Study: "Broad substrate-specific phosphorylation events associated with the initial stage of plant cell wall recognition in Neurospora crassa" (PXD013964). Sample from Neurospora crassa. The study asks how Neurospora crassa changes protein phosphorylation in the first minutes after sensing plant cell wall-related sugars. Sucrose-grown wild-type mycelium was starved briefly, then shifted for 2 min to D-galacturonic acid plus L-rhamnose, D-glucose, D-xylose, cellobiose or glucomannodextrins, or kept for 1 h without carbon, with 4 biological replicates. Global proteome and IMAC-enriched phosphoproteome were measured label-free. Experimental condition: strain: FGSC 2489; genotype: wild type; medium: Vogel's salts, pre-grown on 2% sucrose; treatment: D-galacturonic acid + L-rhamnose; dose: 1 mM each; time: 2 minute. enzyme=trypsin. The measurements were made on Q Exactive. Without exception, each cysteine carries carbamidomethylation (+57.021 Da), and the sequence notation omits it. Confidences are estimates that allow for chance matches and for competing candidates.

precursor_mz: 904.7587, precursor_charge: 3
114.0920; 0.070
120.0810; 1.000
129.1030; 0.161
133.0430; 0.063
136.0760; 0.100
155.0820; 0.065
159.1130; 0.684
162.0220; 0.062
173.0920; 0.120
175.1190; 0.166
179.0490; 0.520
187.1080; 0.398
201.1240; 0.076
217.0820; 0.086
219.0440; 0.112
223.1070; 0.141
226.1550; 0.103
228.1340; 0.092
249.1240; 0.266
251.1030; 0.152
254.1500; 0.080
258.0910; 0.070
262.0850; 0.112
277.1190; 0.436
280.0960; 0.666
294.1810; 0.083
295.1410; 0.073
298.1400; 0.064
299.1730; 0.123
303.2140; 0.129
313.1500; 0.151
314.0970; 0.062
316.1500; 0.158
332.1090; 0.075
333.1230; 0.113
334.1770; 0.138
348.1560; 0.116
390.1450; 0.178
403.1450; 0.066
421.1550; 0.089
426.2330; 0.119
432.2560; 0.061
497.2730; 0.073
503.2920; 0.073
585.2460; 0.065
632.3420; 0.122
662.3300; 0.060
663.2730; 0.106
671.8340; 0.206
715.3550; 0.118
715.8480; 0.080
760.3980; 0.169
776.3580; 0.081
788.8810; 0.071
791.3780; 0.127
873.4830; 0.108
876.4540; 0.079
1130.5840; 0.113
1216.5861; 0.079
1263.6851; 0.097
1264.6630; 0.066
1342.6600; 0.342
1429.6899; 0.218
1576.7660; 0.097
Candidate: SVFEADTDVTAFSPDEQIQEAEKR
Conf.: near certain
Runners-up: none in contention
PTMs: none | Elemental formula: C116H178N30O45 | Monoisotopic mass: 2711.2562 Da | Cleavages seen: 13 of 23 | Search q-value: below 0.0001 | Source protein: Small ribosomal subunit protein bS1m (mrp51, A7UWX2) | Neutral mass: 2711.254 Da
Fragment ions: 120.08 is imm F; 159.11 is a2+; 277.12 is int. FE; 187.11 is b2+; 1342.66 is y11+; 249.12 is int. FE-CO; 1429.69 is y12+; 671.83 is y11++; 760.40 is y6+; 175.12 is y1+; 316.15 is int. TDV; 334.18 is b3+; 303.21 is y2+; 632.34 is y5+; 173.09 is int. TA; 715.36 is y12++; 348.16 is int. FEA; 1130.58 is y9+; 873.48 is y7+; 1576.77 is y13+; 217.08 is int. DT; 201.12 is int. VT; 332.11 is int. DTD; 503.29 is y4+; 788.88 is y13++; 403.15 is int. ADTD; 155.08 is int. TA-H2O; 298.14 is int. TDV-H2O; 314.10 is int. DTD-H2O; 432.26 is y3+